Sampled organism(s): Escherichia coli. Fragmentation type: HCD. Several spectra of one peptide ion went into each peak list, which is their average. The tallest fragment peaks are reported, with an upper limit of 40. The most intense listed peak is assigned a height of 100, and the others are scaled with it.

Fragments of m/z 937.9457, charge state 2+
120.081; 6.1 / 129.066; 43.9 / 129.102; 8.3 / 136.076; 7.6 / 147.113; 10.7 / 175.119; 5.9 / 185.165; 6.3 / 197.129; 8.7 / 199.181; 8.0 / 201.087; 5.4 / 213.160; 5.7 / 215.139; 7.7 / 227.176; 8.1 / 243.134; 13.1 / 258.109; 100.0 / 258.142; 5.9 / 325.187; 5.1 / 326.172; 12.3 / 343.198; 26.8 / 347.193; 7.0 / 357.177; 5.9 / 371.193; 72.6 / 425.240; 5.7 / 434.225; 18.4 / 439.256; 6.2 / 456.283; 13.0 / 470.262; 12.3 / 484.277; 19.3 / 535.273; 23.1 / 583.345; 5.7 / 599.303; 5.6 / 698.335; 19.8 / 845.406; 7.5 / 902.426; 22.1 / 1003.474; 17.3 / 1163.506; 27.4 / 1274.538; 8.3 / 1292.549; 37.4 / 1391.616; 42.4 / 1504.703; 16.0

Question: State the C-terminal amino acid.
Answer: Lysine [K].

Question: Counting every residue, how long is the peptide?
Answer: Length: 17 residues.

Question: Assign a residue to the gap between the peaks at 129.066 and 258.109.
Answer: The gap is 129.043, which matches glutamate (E), residue mass 129.043.

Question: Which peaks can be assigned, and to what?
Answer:
147.113  y1
347.193  y3
434.225  y4
535.273  y5
698.335  y6
845.406  y7
902.426  y8
1003.474  y9
1163.506  y10
1292.549  y11
1391.616  y12
1504.703  y13
129.066  b2
258.109  b3
371.193  b4
484.277  b5
583.345  b6
129.102  y1-H2O
258.142  y2-H2O
1274.538  y11-H2O
343.198  a4
456.283  a5
185.165  IV-CO internal
199.181  II-CO internal
201.087  AE internal
213.160  IV internal
215.139  EI-CO internal
227.176  II internal
243.134  EI internal
120.081  imm. F
136.076  imm. Y

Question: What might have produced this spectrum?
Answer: GAEIIVEC[Carbamidomethyl]TGFYTSAEK
P(correct): 99%
Runners-up: none close

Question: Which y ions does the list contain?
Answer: y1, y3, y4, y5, y6, y7, y8, y9, y10, y11, y12 and y13.